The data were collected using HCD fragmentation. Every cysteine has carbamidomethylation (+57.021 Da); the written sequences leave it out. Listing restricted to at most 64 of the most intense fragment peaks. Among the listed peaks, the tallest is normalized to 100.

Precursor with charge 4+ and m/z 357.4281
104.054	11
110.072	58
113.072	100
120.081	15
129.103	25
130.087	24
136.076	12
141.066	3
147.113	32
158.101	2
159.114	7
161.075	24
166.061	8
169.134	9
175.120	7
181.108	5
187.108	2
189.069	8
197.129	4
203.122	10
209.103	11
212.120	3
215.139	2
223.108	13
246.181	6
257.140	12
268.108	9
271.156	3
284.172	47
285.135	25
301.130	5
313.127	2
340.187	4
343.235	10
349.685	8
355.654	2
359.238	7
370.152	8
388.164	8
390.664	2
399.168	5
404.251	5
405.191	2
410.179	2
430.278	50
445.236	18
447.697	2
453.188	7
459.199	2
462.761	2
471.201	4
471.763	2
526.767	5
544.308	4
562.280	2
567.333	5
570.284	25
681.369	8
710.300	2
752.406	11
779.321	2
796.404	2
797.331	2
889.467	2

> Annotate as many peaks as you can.
147.11 is y1 +K, 246.18 is y2 +V, 343.24 is y3 +P, 544.31 is y5 +NS, 681.37 is y6 +H, 752.41 is y7 +A, 889.47 is y8 +H, 445.24 is y8++, 526.77 is y9++ +Y, 570.28 is y10++ +S, 189.07 is b2 +GM, 129.10 is y1-H2O, 130.09 is y1-NH3, 161.08 is a2, 370.15 is internal SYH-H2O, 388.16 is internal SYH, 410.18 is internal AHNS, 459.20 is internal SYHA, 104.05 is immonium M, 110.07 is immonium H, 136.08 is immonium Y

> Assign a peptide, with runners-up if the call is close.
#1 GMVSYHAHNSPVK: 0.99

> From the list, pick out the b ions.
b2.

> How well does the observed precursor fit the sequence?
The m/z calculates to 357.4279, so the error is +0.7 ppm.

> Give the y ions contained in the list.
y1, y2, y3, y5, y6, y7, y8, y9 and y10.

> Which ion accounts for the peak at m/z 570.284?
You are looking at y10++ at m/z 570.284, which corresponds to the last 10 residues (SYHAHNSPVK), charge 2+.